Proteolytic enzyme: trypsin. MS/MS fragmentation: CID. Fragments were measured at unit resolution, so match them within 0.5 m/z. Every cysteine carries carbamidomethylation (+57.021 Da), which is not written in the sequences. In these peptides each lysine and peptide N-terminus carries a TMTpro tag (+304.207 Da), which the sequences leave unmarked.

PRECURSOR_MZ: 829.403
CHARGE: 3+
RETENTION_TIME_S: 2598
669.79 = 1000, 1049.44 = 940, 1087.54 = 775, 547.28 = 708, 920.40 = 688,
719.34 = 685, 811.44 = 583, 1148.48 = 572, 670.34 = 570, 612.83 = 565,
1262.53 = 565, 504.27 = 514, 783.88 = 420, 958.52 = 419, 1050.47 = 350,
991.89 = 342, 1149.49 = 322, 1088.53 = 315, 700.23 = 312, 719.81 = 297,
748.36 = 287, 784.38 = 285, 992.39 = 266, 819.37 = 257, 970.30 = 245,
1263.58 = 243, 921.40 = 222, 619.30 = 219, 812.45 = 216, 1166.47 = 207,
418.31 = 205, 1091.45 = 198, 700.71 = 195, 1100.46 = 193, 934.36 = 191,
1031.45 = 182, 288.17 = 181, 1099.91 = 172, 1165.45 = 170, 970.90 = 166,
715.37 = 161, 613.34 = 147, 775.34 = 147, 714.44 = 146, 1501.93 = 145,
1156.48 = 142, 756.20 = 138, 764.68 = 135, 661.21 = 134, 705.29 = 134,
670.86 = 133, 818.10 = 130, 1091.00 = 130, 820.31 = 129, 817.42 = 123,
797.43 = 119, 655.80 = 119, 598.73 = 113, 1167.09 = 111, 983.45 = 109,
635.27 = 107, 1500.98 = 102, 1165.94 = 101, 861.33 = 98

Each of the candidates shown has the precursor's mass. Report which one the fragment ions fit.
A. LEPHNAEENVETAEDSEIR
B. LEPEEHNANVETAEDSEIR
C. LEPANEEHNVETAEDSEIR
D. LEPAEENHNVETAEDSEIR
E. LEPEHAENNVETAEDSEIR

C - LEPANEEHNVETAEDSEIR. Count the b and y ions that match: 20 for A, 20 for B, 25 for C, 23 for D and 20 for E.

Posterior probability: 99%
Assigned peaks: 669.79 b9^2+, 1049.44 y9, 1087.54 b7, 547.28 b2, 920.40 y8, 719.34 b10^2+, 811.44 b5-H2O, 1148.48 y10, 612.83 b8^2+, 1262.53 y11, 504.27 y4, 783.88 b11^2+, 958.52 b6, 1050.47 y9 isotope, 991.89 b15^2+, 1149.49 y10 isotope, 1088.53 b7 isotope, 700.23 y12^2+, 748.36 y6, 819.37 y7, 970.30 y17^2+, 1263.58 y11 isotope, 921.40 y8 isotope, 619.30 y5, 418.31 b1, 1100.46 b17^2+, 934.36 b14^2+, 1031.45 y9-H2O, 288.17 y2, 715.37 b4, 775.34 b11-NH3^2+ or b11-H2O^2+, 1156.48 b18^2+, 764.68 y13^2+, 1091.00 b17-H2O^2+, 820.31 y7 isotope, 983.45 b15-NH3^2+ or b15-H2O^2+